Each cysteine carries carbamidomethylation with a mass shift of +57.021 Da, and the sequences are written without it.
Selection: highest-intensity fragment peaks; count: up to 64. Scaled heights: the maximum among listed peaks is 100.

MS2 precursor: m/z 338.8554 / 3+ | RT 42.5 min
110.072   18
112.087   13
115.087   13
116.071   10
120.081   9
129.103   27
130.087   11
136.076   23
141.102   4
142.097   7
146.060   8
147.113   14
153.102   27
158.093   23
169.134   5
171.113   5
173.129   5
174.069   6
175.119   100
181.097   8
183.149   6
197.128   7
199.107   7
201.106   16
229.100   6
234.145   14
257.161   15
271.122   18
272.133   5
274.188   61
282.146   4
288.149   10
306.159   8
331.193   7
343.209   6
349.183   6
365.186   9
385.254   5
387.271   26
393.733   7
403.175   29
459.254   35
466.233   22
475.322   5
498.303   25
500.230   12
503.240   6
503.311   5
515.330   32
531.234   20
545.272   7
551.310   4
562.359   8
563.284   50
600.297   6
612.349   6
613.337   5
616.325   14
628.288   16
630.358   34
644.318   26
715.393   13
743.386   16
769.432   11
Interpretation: PMRDQIVR
Match probability: 99%
Calculated monoisotopic mass: 1013.5440 Da; Precursor mass error: +0.3 ppm; Intensity explained: 52%; Taxon: Homo sapiens
Annotated peaks: 112.087 -> imm R-NH3 | 158.093 -> y1-NH3 | 175.119 -> y1 | 201.106 -> a2 | 229.100 -> b2 | 257.161 -> y2-NH3 | 274.188 -> y2 | 288.149 -> MR internal | 387.271 -> y3 | 393.733 -> y6^2 | 403.175 -> MRD internal | 459.254 -> y7^2 | 498.303 -> y4-NH3 | 500.230 -> b4 | 515.330 -> y4 | 531.234 -> MRDQ internal | 600.297 -> a5 | 612.349 -> y5-H2O | 613.337 -> y5-NH3 | 628.288 -> b5 | 630.358 -> y5 | 769.432 -> y6-NH3

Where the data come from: The biological source of the sample is Homo sapiens. Sample details: strain: HEK293T; material: cells; method: Q Exactive, data-dependent MS/MS. Digestion: trypsin. Precursors were fragmented using HCD.